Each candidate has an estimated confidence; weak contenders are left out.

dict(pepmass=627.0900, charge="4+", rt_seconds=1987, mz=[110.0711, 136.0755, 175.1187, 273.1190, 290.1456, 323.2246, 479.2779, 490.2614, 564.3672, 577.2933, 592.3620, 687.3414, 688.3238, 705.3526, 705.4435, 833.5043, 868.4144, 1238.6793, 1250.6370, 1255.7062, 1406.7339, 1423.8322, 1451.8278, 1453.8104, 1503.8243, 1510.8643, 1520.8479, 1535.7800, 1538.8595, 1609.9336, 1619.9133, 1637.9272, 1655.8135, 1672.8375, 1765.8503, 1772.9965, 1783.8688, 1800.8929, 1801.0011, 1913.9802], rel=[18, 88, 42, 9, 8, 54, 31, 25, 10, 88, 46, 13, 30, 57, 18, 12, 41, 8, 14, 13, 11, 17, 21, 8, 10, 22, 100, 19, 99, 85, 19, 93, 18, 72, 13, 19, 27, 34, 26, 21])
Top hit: (+304.21)-SSILQHERPVSVYQSSIDR
Chance of being right: 0.99
Mods: a TMTpro tag on the N-terminus
Calculated monoisotopic mass: 2504.3308 Da
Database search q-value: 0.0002
Protein match: Sorbin and SH3 domain-containing protein 2 (Sorbs2, O35413)
Species: Rattus norvegicus
Observed mass: 2504.331 Da
Fragment assignments: 175.12: y1, 290.15: y2, 490.26: y4, 577.29: y5, 705.35: y6, 868.41: y7, 1250.64: y11, 1406.73: y12, 1535.78: y13, 1672.84: y14, 1800.89: y15, 1913.98: y16, 479.28: b2, 592.36: b3, 705.44: b4, 833.50: b5, 1255.71: b8, 1451.83: b10, 1538.86: b11, 1637.93: b12, 1801.00: b13, 273.12: y2-NH3, 687.34: y6-H2O, 688.32: y6-NH3, 1655.81: y14-NH3, 1783.87: y15-NH3, 1238.68: b8-NH3, 1520.85: b11-H2O, 1619.91: b12-H2O, 564.37: a3, 1423.83: a10, 1510.86: a11, 1609.93: a12, 1773.00: a13, 110.07: imm(H), 136.08: imm(Y)

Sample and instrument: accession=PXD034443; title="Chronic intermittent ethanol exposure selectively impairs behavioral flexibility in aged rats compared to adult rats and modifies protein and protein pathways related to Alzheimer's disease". In terms of species, the sample is from Rattus norvegicus. Sample conditions: material: hippocampus; time: young adult (8 weeks old at start); tmt mix: ethanol gavage and water gavage rats; fraction: 24. Digestion was done with trypsin. Acquired on Q Exactive HF.